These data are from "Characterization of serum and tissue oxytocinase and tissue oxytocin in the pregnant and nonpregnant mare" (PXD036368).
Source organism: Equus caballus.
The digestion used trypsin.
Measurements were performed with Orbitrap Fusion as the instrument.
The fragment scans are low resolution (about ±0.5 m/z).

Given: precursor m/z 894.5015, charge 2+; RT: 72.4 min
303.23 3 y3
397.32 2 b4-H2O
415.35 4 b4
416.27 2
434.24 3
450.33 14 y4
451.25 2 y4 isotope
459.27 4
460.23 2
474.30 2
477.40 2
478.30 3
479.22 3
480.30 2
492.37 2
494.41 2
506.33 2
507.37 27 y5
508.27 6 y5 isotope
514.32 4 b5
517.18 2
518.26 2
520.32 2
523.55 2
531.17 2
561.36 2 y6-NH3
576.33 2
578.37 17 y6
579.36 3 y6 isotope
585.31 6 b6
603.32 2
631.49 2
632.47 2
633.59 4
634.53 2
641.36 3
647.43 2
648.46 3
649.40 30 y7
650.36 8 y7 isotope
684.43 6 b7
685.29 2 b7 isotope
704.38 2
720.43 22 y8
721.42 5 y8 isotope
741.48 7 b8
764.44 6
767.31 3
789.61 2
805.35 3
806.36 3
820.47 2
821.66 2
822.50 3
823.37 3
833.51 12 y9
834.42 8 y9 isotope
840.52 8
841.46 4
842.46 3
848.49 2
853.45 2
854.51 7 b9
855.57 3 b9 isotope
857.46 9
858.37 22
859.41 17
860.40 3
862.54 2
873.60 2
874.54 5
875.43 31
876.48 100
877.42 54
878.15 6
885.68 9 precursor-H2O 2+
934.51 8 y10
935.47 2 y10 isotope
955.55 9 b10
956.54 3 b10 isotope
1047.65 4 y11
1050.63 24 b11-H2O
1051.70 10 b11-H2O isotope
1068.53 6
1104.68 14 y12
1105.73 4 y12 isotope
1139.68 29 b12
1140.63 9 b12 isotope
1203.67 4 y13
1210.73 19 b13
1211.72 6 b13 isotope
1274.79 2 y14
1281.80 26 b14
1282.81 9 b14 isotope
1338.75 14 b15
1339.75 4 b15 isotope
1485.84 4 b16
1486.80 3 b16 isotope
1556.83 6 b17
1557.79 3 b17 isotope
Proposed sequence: [Acetyl]-ATTVVAVGLTIAAAGFAGR
Assignment confidence: 99%
Other possibilities: none in contention
Modifications: acetylation on the N-terminus
Share of listed intensity explained: 54%
Protein's organism: Equus caballus
Residues whose order the peaks leave open: A1-V4, G18-R19